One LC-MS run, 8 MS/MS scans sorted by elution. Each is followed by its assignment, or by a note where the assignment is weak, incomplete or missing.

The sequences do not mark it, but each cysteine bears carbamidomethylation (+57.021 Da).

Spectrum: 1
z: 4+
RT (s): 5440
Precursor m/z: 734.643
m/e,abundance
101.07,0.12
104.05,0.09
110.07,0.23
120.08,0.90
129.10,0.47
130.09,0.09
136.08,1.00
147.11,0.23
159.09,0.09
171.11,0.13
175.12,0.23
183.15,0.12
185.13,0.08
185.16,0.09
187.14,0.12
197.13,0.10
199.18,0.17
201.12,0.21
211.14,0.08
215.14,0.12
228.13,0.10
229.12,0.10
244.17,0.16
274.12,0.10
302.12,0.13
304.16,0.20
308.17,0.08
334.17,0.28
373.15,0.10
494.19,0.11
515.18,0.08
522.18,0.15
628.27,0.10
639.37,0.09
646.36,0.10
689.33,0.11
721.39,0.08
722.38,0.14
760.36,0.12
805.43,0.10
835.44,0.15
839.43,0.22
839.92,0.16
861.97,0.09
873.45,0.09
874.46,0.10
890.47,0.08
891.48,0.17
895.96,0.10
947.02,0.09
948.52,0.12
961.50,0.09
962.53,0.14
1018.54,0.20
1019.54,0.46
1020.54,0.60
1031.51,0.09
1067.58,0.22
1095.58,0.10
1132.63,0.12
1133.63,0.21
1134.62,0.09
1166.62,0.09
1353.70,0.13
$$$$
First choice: KSGEKPLLGGSLM[Oxidation]EYAILSAIAAMNEPK picked at isotope +1 [90%]
Matched intensity: 28% | Protein match: Heterochromatin protein 1-binding protein 3 (HP1BP3, Q5SSJ5) | Organism: Homo sapiens | Order not shown by the fragments: K1-E14, Y15-A16, S19-A20, A23-E26
Peak labels: M immonium (104.05), y1-H2O (129.10), y1-NH3 (130.09), Y immonium (136.08), y1 (147.11), internal-LGG (228.13), y2 (244.17), y6 (689.33), b14++ (722.38), y7 (760.36), b16++ (839.43), y8 (873.45), y8 isotope (874.46), b17++ (895.96), y10 (1031.51)

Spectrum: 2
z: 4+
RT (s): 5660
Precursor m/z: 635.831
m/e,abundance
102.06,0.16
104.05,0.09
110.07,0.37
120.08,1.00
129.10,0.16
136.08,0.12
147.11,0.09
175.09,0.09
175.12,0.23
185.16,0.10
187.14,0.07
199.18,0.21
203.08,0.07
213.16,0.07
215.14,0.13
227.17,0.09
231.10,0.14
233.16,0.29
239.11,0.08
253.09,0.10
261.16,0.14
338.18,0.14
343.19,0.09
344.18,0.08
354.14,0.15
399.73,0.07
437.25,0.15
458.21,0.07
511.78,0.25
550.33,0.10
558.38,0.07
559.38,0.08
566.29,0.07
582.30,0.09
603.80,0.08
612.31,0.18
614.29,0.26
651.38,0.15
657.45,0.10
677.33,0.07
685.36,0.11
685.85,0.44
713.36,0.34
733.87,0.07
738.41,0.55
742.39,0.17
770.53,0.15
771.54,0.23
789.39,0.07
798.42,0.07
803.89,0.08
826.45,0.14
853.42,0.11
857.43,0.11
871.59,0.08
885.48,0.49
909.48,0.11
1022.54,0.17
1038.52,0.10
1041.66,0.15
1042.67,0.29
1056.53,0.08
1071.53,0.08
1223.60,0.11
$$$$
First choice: FLTHDVLTELFSNHFSTLVYR picked at isotope +1 [99%]
Matched intensity: 73% | Protein match: Transient receptor potential cation channel subfamily M member 8 (TRPM8, Q7Z2W7) | Organism: Homo sapiens | Order not shown by the fragments: F1-L2, T3-D5, T8-E9, S12-N13
Peak labels: E immonium (102.06), H immonium (110.07), F immonium (120.08), Y immonium (136.08), y1 (175.12), internal-VL-CO (185.16), internal-LT-CO (187.14), internal-VL (213.16), internal-LT (215.14), internal-TE (231.10), a2 (233.16), internal-TH (239.11), internal-HD (253.09), b2 (261.16), y2 (338.18), internal-THD (354.14), y3 (437.25), y8++ (511.78), y4 (550.33), y10-NH3++ (603.80), y10++ (612.31), b5 (614.29), y5 (651.38), y11-NH3++ (677.33), a6 (685.36), y11++ (685.85), b6 (713.36), y12-NH3++ (733.87), y6 (738.41), y12++ (742.39), b7 (826.45), y14++ (857.43), y7 (885.48), b8-H2O (909.48), y8 (1022.54), b9-H2O (1038.52), b9 (1056.53), y10 (1223.60)

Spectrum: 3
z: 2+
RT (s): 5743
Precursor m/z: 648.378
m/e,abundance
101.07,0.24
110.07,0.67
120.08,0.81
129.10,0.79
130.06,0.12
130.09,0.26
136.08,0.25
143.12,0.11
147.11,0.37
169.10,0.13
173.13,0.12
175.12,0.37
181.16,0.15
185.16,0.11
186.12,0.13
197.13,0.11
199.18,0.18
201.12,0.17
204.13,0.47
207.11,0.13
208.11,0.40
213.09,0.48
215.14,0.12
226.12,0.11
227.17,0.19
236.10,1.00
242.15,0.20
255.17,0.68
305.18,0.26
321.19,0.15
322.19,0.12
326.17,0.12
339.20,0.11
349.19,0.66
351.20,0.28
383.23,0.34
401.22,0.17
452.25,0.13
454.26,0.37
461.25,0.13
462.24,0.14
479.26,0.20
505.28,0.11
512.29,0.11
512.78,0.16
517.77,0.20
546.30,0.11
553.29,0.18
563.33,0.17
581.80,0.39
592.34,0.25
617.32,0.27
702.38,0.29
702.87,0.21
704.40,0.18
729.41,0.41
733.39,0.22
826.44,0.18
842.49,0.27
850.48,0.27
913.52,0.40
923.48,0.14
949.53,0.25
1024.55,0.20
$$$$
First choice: [Formyl]-ILQALHLQFGK [90%]
Matched intensity: 47% | Protein match: Bifunctional UDP-N-acetylglucosamine 2-epimerase/N-acetylmannosamine kinase (GNE, Q9Y223) | Organism: Homo sapiens | Order not shown by the fragments: I1-L2
Peak labels: Q immonium (101.07), H immonium (110.07), F immonium (120.08), y1-H2O (129.10), y1-NH3 (130.09), y1 (147.11), y2-H2O (186.12), y2 (204.13), a2 (227.17), b2 (255.17), internal-ALH (322.19), y3 (351.20), b3 (383.23), b4 (454.26), y4-H2O (461.25), y4-NH3 (462.24), y4 (479.26), y9-NH3++ (512.78), y5 (592.34), b6 (704.40), y6 (729.41), y7 (842.49), y8 (913.52), y9-NH3 (1024.55)

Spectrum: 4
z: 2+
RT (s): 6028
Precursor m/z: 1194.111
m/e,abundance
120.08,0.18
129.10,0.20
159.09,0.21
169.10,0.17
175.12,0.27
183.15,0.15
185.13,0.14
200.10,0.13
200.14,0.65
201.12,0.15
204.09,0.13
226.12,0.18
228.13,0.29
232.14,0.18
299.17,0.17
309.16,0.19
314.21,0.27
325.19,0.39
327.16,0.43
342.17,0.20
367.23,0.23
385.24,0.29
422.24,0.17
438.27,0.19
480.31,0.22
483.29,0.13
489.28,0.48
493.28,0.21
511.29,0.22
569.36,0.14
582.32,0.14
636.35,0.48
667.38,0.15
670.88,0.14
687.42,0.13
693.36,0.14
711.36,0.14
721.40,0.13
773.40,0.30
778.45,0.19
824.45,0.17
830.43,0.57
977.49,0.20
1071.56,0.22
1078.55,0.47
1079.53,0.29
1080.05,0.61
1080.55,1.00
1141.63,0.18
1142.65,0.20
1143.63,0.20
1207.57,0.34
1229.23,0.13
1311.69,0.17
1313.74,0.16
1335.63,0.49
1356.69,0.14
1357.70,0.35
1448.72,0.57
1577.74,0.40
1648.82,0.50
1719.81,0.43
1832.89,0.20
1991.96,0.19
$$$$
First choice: NLPAGTLAAQ[Deamidated]LQETFGHFGSLGR picked at isotope +1 [90%]
Matched intensity: 60% | Protein match: Probable RNA-binding protein 19 (RBM19, Q9Y4C8) | Organism: Homo sapiens | Order not shown by the fragments: N1-L2, A4-L7, G19-L21
Peak labels: F immonium (120.08), internal-PA (169.10), y1 (175.12), internal-LA (185.13), a2 (200.14), internal-SL (201.12), internal-PAG (226.12), b2 (228.13), y2 (232.14), b3 (325.19), internal-PAGT (327.16), y5 (489.28), internal-PAGTLA (511.29), y6 (636.35), b7 (667.38), b8-NH3 (721.40), y7 (773.40), y8 (830.43), y9 (977.49), y21-NH3++ (1071.56), y10 (1078.55), y21++ (1080.05), y21++ isotope (1080.55), y11 (1207.57), y12 (1335.63), y13 (1448.72), y14 (1577.74), y15 (1648.82)

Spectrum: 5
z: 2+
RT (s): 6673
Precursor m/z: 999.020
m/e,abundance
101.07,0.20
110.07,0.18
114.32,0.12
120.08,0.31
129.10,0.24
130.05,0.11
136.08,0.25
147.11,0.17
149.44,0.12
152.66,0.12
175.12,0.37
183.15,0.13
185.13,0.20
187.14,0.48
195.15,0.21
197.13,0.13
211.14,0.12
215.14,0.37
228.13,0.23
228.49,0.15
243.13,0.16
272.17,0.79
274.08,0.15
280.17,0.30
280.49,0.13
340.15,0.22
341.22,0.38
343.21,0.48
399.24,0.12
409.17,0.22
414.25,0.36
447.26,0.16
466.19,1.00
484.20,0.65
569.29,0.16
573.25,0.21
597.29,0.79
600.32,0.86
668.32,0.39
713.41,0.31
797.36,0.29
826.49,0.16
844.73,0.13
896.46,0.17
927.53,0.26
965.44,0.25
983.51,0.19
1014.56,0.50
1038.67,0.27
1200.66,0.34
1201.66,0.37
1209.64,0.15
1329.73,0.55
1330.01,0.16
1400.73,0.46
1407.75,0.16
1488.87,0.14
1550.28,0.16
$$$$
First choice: ELD[Dehydrated]SGLAESVSTLIWAAPR [65%]; alternatively ELDS[Dehydrated]GLAESVSTLIWAAPR [20%]
The fragments leave the site open.
Protein match: IST1 homolog (IST1, P53990) | Organism: Homo sapiens
Peak labels (first sequence): y1 (175.12), internal-LA (185.13), a2 (215.14), b2 (243.13), y2 (272.17), b3 (340.15), y3 (343.21), b4-H2O (409.17), y4 (414.25), b5-H2O (466.19), b5 (484.20), a6 (569.29), b6 (597.29), y5 (600.32), b7 (668.32), y6 (713.41), b8 (797.36), y7 (826.49), y8 (927.53), b10-H2O (965.44), y9 (1014.56), y11 (1200.66), y11 isotope (1201.66), y12 (1329.73), y13 (1400.73)

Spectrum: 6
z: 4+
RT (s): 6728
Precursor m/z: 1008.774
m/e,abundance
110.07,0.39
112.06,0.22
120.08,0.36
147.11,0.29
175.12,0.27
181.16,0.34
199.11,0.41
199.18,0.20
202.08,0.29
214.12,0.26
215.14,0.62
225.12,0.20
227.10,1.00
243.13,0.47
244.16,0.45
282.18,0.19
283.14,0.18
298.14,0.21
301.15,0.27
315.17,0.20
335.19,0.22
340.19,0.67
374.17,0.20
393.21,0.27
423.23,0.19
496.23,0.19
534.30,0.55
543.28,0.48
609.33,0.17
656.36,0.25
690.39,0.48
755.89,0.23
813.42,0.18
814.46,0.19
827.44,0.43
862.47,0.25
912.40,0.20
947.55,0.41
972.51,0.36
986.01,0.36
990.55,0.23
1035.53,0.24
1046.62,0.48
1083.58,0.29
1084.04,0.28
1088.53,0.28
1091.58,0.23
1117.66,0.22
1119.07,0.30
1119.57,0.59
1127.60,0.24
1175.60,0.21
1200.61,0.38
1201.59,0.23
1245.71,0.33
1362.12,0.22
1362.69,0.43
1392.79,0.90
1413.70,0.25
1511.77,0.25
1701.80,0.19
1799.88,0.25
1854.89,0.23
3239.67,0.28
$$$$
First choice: ELAPELFESQPDLLHQLVTIMN[Deamidated]PNVLMEHGVPVYR picked at isotope +2 [65%]; alternatively ELAPELFESQPDLLHQLVTIMNPN[Deamidated]VLMEHGVPVYR picked at isotope +2 [20%]; alternatively ELAPELFESQPDLLHQLVTIMNPNVLMEHGVPVYR picked at isotope +3 [5%]
A deamidated peptide is hard to tell from a heavier isotope of the unmodified one.
Protein match: Lysine-specific demethylase 5A (KDM5A, P29375) | Organism: Homo sapiens
Peak labels (first sequence): H immonium (110.07), F immonium (120.08), y1 (175.12), a2 (215.14), b2-H2O (225.12), b2 (243.13), internal-LAP (282.18), internal-APE (298.14), internal-PEL (340.19), internal-LME (374.17), b4-H2O (393.21), y4 (534.30), y6 (690.39), y13++ (755.89), y14++ (813.42), y7 (827.44), b17-NH3++ (972.51), y17++ (986.01), y18++ (1035.53), y19-NH3++ (1083.58), y10 (1200.61)

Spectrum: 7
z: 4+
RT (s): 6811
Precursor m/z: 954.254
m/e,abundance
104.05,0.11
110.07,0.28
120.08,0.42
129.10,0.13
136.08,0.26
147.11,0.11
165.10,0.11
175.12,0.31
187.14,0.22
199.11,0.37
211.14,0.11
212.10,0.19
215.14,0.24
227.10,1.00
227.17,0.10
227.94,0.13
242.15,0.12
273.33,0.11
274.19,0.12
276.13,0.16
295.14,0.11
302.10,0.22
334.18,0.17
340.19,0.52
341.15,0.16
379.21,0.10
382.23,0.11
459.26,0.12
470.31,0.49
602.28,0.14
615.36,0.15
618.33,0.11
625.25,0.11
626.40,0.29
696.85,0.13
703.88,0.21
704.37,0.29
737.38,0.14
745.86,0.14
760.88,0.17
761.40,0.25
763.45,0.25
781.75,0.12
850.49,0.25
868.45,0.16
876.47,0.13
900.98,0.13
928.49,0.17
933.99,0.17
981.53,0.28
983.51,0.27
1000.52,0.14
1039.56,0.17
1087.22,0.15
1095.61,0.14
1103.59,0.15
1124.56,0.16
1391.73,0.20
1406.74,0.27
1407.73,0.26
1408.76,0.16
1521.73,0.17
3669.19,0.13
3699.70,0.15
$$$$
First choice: LTPELFDSQPDLLHQLVTLMN[Deamidated]PNTLMSHGVPVVR picked at isotope +1 [50%]; alternatively LTPELFDSQPDLLHQLVTLMNPN[Deamidated]TLMSHGVPVVR picked at isotope +1 [40%]
Peak labels (first sequence): M immonium (104.05), H immonium (110.07), F immonium (120.08), y1 (175.12), a2 (187.14), b2 (215.14), y2 (274.19), internal-PEL (340.19), internal-QPD (341.15), internal-LHQ (379.21), y7++ (382.23), y4 (470.31), internal-PELFD (602.28), y6 (626.40), y13++ (703.88), internal-PDLLHQ (704.37), y14++ (761.40), y7 (763.45), y8 (850.49), y17++ (933.99), y9 (981.53), y18++ (983.51), y29+++ (1087.22), y25++ (1391.73), y13 (1406.74), b25-H2O++ (1407.73)

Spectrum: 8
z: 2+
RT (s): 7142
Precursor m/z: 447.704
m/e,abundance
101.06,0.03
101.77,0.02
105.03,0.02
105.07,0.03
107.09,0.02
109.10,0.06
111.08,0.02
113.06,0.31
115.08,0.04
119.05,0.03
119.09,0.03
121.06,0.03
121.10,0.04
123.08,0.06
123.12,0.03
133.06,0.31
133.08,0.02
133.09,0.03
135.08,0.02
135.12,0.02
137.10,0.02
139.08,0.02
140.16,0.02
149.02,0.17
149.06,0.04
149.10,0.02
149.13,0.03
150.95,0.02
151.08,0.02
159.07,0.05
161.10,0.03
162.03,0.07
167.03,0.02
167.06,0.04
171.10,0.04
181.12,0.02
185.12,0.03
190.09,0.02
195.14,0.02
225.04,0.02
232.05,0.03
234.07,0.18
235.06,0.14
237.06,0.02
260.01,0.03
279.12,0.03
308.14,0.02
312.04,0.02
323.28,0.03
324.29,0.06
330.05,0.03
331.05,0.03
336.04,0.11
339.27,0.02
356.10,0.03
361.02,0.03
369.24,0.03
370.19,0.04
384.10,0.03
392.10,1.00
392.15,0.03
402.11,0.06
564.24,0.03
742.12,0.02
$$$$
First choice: unidentified

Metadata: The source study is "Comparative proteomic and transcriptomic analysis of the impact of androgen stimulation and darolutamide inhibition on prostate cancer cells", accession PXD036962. The sample originates from Homo sapiens. Recorded for this sample: strain: VCaP; material: prostate cancer cell line. Protease: trypsin. Fragment spectra were generated by HCD and measured on Q Exactive Plus.